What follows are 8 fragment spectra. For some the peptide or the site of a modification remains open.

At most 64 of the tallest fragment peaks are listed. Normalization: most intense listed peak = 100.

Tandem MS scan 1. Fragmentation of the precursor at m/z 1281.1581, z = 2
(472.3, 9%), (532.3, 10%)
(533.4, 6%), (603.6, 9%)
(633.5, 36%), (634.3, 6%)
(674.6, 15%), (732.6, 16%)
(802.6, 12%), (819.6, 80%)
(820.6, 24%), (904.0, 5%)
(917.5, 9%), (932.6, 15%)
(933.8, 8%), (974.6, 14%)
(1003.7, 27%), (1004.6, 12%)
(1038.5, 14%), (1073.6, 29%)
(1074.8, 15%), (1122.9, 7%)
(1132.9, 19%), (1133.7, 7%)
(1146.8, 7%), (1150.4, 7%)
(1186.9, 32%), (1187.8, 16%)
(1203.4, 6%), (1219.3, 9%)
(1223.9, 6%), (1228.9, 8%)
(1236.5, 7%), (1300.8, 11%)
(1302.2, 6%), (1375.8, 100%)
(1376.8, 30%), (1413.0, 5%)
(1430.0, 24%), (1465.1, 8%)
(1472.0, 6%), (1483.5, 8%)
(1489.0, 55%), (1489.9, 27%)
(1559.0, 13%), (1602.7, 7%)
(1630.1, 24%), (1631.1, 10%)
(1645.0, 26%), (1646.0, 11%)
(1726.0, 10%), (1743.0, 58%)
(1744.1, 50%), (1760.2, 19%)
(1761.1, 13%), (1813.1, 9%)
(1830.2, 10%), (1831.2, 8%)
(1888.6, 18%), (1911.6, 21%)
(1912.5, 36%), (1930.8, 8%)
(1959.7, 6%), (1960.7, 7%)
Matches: {"[Carbamidomethyl]-FLTALAQDGVINEEALSVTELDR": "favoured, 75%"}
Peak assignments:
mz,ion
1375.8,y(12)
819.6,y(7)
1743.0,b(16)
1489.0,y(13)
1744.1,b(16) isotope
633.5,y(5)
1186.9,b(11)
1376.8,y(12) isotope
1073.6,b(10)
1003.7,y(9)
1489.9,y(13) isotope
1645.0,y(15)
820.6,y(7) isotope
1430.0,b(13)
1630.1,b(15)
1132.9,y(10)
1760.2,y(16)
732.6,y(6)
1187.8,b(11) isotope
932.6,y(8)
674.6,b(6)
974.6,b(9)
1761.1,y(16) isotope
1559.0,b(14)
1004.6,y(9) isotope
802.6,b(7)
1300.8,b(12)
1646.0,y(15) isotope
1631.1,b(15) isotope
1726.0,b(16)-NH3
532.3,y(4)
1830.2,b(17)
1813.1,b(17)-NH3
472.3,b(4)-H2O
603.6,b(5)
917.5,b(8)
1831.2,b(17) isotope
933.8,y(8) isotope
1122.9,y(21) 2+
1133.7,y(10) isotope
1472.0,y(13)-NH3
634.3,y(5) isotope
1413.0,b(13)-NH3

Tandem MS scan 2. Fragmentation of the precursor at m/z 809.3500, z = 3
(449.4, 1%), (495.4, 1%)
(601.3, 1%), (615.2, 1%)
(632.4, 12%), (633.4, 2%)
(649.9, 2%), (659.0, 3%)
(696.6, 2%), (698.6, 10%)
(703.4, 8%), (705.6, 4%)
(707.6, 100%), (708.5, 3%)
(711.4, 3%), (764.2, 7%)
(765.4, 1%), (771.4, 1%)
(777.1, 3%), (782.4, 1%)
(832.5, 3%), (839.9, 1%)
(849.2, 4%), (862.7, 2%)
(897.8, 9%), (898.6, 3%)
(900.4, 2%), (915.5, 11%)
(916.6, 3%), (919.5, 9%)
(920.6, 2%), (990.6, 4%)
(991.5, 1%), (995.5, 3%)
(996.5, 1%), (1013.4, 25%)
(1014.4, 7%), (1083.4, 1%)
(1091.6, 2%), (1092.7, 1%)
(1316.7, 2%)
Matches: {"GSKS[Phospho]EDSELPPQTASEAPSEGSR": "outside chance, 35%", "GSKSEDS[Phospho]ELPPQTASEAPSEGSR": "outside chance, 35%", "GS[Phospho]KSEDSELPPQTASEAPSEGSR": "outside chance, 25%"}
Positional isomers that this scan does not fully resolve.
Protein's organism: Homo sapiens
Peak assignments (top candidate):
mz,ion
707.6,y(14) 2+
1013.4,b(9)
632.4,y(6)
915.5,b(9)-H3PO4
698.6,y(14)-H2O 2+
919.5,y(9)
897.8,b(18)-H3PO4 2+ or b(17) 2+
703.4,y(7)
764.2,y(15) 2+
1014.4,b(9) isotope
849.2,b(17)-H3PO4 2+
705.6,b(14)-H3PO4 2+
990.6,y(10)
995.5,b(9)-H2O
916.6,b(9)-H3PO4 isotope
659.0,y(13) 2+
832.5,y(8)
1091.6,y(11)
900.4,b(8)
1316.7,y(13)
633.4,y(6) isotope
991.5,y(10) isotope
996.5,b(9)-H2O isotope

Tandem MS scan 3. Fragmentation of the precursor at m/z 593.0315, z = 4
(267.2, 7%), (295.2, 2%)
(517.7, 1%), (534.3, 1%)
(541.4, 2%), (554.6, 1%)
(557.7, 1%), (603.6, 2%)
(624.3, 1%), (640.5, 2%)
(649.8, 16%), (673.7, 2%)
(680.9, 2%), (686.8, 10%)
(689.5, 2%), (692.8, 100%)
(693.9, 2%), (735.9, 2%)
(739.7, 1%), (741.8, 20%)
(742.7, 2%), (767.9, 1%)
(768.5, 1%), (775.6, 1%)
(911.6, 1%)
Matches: {"FFEARPEDVNPPKED[Carbamidomethyl]YGSSK": "outside chance, 10%", "FFEARPEDVNPPKE[Carbamidomethyl]DYGSSK": "outside chance, 10%", "FFEARPEDVNPPK[Carbamidomethyl]EDYGSSK": "outside chance, 10%"}
Positional isomers that this scan does not fully resolve.
Peak assignments (top candidate):
mz,ion
741.8,b(19) 3+ or y(19) 3+
649.8,y(17) 3+
267.2,a(2)
689.5,y(12) 2+

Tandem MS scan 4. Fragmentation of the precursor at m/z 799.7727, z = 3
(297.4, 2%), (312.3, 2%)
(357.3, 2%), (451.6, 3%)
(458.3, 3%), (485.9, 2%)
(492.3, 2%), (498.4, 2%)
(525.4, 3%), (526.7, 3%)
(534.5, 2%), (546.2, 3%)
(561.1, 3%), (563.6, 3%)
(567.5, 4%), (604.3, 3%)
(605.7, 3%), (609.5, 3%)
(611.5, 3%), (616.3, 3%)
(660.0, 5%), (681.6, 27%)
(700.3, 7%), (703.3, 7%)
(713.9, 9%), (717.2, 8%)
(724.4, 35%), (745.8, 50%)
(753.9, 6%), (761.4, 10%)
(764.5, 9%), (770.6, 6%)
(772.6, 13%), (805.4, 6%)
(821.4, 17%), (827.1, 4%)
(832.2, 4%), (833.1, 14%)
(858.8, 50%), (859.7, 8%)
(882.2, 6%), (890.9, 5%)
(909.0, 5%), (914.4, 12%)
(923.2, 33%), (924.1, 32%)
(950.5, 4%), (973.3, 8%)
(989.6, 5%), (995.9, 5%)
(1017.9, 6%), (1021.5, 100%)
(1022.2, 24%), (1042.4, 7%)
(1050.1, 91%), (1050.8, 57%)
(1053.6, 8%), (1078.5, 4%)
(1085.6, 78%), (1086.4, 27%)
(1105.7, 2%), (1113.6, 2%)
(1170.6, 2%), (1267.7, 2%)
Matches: {"NLAGPVEIIGNIM[Oxidation]EISNLLN[Deamidated]KK": "uncertain, 60%", "NLAGPVEIIGNIM[Oxidation]EISN[Deamidated]LLNKK": "outside chance, 20%", "NLAGPVEIIGN[Deamidated]IM[Oxidation]EISNLLNKK": "outside chance, 15%"}
Positional isomers that this scan does not fully resolve.
Protein's organism: Homo sapiens
Peak assignments (top candidate):
mz,ion
1021.5,y(18) 2+
1050.1,y(19) 2+
1085.6,y(20) 2+
745.8,y(13) 2+
858.8,y(15) 2+
724.4,y(20) 3+
923.2,y(16) 2+
681.6,y(18) 3+ or b(7)
914.4,y(16)-H2O 2+
717.2,y(12) 2+
973.3,y(17) 2+
1078.5,b(11)

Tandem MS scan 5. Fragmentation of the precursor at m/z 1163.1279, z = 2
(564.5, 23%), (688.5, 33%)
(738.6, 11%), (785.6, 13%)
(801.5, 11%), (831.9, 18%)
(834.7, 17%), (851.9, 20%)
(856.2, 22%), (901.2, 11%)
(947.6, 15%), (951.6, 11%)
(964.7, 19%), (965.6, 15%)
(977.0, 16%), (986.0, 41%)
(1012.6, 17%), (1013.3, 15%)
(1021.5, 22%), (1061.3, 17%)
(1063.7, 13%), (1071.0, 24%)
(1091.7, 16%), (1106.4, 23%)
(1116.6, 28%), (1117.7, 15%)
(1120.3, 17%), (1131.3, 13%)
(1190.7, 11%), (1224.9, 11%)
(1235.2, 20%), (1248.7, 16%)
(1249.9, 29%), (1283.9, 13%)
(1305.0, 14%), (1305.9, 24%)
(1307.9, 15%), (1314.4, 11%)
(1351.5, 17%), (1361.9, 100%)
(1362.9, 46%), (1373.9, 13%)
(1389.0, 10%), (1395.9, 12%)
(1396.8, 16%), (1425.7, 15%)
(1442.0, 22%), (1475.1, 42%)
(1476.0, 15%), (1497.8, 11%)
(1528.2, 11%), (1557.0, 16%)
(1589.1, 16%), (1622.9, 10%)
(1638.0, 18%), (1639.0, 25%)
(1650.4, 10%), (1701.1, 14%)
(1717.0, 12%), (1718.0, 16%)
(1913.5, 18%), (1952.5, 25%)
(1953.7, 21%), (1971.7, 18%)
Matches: {"[Carbamidomethyl]-NLAGPVEIIGNIM[Oxidation]EISNLLNK": "favoured, 65%"}
Peak assignments:
mz,ion
1361.9,y(12)
1362.9,y(12) isotope
1475.1,y(13)
986.0,y(18) 2+
688.5,y(6)
851.9,b(8)
964.7,b(9)
1638.0,b(15)
834.7,b(8)-NH3
1248.7,b(12)
947.6,b(9)-NH3
1476.0,y(13) isotope
1305.0,y(11)
1717.0,y(15)
1395.9,b(13)
738.6,b(7)
1190.7,y(10)
801.5,y(7)

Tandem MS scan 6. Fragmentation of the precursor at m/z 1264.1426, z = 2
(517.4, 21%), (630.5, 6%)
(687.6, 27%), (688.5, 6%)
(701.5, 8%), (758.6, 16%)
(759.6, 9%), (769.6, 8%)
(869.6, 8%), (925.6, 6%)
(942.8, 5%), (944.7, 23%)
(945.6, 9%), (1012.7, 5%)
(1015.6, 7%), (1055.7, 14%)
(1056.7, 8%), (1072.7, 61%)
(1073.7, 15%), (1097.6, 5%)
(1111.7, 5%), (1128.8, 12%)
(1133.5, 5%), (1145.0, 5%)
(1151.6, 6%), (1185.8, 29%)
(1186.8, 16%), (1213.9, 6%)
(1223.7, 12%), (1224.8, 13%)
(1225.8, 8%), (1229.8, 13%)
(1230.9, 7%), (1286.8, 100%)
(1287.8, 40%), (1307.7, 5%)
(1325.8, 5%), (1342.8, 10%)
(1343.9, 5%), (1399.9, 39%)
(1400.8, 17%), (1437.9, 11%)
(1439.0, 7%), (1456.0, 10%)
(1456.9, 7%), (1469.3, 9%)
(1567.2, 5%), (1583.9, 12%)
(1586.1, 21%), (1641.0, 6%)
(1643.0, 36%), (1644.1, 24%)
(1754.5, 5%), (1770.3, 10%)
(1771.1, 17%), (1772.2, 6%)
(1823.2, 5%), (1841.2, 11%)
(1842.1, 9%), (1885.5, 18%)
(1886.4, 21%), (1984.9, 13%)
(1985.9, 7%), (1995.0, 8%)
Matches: {"VEESVVNQGWITLQE[Carbamidomethyl]AGINLDR": "probable, 90%"}
Precursor mass error: -0.3 ppm; Cleavages seen: 12 of 21; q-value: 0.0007; Protein's organism: Escherichia coli; Residues whose order the peaks leave open: V1-N7, N19-R22
Peak assignments:
mz,ion
1286.8,y(11)
1072.7,y(9)
1287.8,y(11) isotope
1399.9,y(12)
1643.0,y(14)
1185.8,y(10)
687.6,y(6)
1644.1,y(14) isotope
944.7,y(8)
1586.1,y(13)
517.4,y(4)
1771.1,y(15)
1400.8,y(12) isotope
1186.8,y(10) isotope
758.6,y(7)
1073.7,y(9) isotope
1055.7,y(9)-NH3
1224.8,b(11)-NH3
1223.7,b(11)-H2O
1128.8,b(10)
1583.9,b(14)
1437.9,b(13)-H2O
1342.8,b(12)
1456.0,b(13)
945.6,y(8) isotope
759.6,y(7) isotope
1056.7,y(9)-NH3 isotope
1225.8,b(11)-NH3 isotope
1456.9,b(13) isotope
630.5,y(5)
1772.2,y(15) isotope
688.5,y(6) isotope
925.6,b(9)-NH3
942.8,b(9)
1325.8,b(12)-NH3
1343.9,b(12) isotope
1111.7,b(10)-NH3

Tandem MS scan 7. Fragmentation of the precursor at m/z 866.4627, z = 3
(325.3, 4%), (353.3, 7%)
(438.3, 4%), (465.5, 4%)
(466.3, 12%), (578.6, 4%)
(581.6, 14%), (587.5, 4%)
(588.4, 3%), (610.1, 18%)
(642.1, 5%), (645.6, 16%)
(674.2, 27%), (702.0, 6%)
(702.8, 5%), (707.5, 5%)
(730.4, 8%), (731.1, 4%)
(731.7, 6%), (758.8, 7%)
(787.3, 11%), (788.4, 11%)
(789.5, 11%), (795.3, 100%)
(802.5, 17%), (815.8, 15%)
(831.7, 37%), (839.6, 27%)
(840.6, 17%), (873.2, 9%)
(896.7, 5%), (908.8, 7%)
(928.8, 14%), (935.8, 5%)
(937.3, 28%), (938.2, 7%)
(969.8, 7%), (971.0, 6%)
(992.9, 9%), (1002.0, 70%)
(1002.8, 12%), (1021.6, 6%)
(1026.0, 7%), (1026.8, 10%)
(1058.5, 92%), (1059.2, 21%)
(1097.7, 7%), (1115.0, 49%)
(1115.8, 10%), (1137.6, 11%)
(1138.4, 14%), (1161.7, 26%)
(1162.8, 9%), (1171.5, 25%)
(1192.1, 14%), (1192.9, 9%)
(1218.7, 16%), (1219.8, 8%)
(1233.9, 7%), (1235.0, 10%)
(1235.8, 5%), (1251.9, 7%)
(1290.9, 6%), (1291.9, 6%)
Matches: {"QGALLLEQDGIIKPWM[Oxidation]GGE[Carbamidomethyl]ISLR": "uncertain, 60%"}
Peak assignments:
mz,ion
1058.5,y(18) 2+
1002.0,y(17) 2+
1115.0,y(19) 2+
831.7,b(15) 2+
937.3,y(16) 2+
674.2,y(5)
1171.5,y(20) 2+
1218.7,y(10)
815.8,y(14) 2+
1138.4,b(11)
466.3,b(5)-NH3
788.4,y(7)
787.3,y(13) 2+
1235.0,y(22) 2+
873.2,y(15) 2+
1219.8,y(10) isotope
353.3,b(4)-NH3
707.5,b(7)-H2O

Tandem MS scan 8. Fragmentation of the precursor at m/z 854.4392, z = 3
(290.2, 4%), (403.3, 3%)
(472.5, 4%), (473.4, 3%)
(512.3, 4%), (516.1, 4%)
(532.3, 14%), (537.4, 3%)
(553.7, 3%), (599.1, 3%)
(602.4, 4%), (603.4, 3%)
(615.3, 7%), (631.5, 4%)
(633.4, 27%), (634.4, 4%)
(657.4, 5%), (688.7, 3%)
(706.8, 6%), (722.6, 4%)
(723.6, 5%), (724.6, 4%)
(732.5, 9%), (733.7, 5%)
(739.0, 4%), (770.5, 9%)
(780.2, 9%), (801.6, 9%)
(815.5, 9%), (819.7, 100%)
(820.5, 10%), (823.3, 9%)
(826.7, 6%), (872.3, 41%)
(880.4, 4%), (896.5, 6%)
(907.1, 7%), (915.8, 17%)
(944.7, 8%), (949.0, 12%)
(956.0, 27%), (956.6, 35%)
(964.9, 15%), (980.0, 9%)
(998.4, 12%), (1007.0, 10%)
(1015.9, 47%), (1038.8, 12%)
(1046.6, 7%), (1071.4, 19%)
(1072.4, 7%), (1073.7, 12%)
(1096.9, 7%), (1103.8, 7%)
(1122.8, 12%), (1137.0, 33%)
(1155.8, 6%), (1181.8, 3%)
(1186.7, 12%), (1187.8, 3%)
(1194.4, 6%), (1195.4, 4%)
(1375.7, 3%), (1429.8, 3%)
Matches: {"[Carbamidomethyl]-FLTALAQDGVINEEALSVTELDR": "uncertain, 50%"}
Peak assignments:
mz,ion
819.7,y(7)
1015.9,b(19) 2+
872.3,b(16) 2+
1137.0,b(21) 2+
633.4,y(5)
1071.4,b(20)-H2O 2+
915.8,b(17) 2+
964.9,b(18) 2+
532.3,y(4)
1186.7,b(11)
1073.7,b(10)
1122.8,y(21) 2+
820.5,y(7) isotope
980.0,y(18) 2+
815.5,b(15) 2+
732.5,y(6)
823.3,y(15) 2+
780.2,b(14) 2+
944.7,y(17) 2+
615.3,y(5)-H2O
1194.4,b(22) 2+
634.4,y(5) isotope
631.5,y(11) 2+
290.2,y(2)
1187.8,b(11) isotope
1429.8,b(13)
1375.7,y(12)
403.3,y(3)

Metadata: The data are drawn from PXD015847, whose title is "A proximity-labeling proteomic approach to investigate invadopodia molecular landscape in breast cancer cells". Species sampled: Homo sapiens. Protease for the digest: trypsin. The instrument in this experiment was LTQ Orbitrap Velos. MS2 resolution: low (0.5 m/z tolerance).